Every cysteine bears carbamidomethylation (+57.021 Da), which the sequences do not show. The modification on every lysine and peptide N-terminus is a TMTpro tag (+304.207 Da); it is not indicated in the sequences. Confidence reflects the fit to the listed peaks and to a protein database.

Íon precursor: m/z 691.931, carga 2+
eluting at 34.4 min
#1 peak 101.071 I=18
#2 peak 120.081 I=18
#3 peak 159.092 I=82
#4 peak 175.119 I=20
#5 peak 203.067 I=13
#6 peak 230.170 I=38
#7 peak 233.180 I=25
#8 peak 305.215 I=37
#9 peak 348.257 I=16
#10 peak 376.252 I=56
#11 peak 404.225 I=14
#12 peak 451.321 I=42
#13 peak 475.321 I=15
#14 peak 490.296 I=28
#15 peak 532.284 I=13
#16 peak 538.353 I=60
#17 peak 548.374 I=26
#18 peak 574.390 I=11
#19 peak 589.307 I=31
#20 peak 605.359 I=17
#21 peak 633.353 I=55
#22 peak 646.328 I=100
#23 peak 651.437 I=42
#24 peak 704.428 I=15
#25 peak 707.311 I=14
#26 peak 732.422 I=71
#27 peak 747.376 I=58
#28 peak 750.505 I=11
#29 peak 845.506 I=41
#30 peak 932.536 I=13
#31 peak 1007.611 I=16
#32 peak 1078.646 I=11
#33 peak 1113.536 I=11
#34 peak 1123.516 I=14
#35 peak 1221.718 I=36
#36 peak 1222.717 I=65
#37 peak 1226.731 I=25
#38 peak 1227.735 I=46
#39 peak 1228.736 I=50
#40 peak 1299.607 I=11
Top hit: ANE(me)VISK, probability 0.90
Modifications: methylation on E3; Calculated mass: 1381.8426 Da; Share of listed intensity explained: 40%; From protein: T-complex protein 1 subunit theta (CCT8, P50990); Protein's organism: Homo sapiens; Precursor neutral mass: 1381.847 Da; Stretches of unproven order: none
Marked peaks: 305.215 whole tag, 348.257 a1, 376.252 b1, 451.321 y1, 490.296 b2, 538.353 y2, 605.359 a3, 633.353 b3, 651.437 y3, 704.428 a4, 732.422 b4, 750.505 y4, 845.506 b5, 932.536 b6, 1007.611 y6

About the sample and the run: Organism of origin: Homo sapiens. Sample conditions: material: cells; health: childhood B cell precursor acute lymphoblastic leukemia; extract: soluble protein after heat treatment; fraction: 56. The protease used was trypsin. MS2 spectra: HCD, acquired on Q Exactive HF.